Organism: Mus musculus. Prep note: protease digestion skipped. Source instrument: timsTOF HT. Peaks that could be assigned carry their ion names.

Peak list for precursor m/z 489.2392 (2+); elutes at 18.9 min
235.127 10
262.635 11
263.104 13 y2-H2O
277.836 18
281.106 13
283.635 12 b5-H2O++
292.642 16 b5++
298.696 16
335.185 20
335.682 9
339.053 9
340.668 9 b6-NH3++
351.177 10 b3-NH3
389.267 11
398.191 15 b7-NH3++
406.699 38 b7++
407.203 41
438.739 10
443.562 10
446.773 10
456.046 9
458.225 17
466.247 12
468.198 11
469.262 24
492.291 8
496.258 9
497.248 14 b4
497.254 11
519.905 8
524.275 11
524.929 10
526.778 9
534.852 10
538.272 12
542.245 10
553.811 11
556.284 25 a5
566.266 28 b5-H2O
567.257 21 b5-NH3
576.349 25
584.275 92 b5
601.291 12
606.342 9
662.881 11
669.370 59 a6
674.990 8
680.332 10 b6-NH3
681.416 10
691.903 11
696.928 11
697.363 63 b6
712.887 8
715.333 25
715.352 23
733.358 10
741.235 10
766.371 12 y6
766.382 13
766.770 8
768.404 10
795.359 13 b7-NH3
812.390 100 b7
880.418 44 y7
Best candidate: PNRESLDF, 99%
Mods: none | Molecular formula: C42H64N12O15 | Calculated monoisotopic mass: 976.4614 Da | Mass error: +2.5 ppm | Species: Mus musculus | Precursor neutral mass: 976.464 Da | Residues whose order the peaks leave open: R3-E4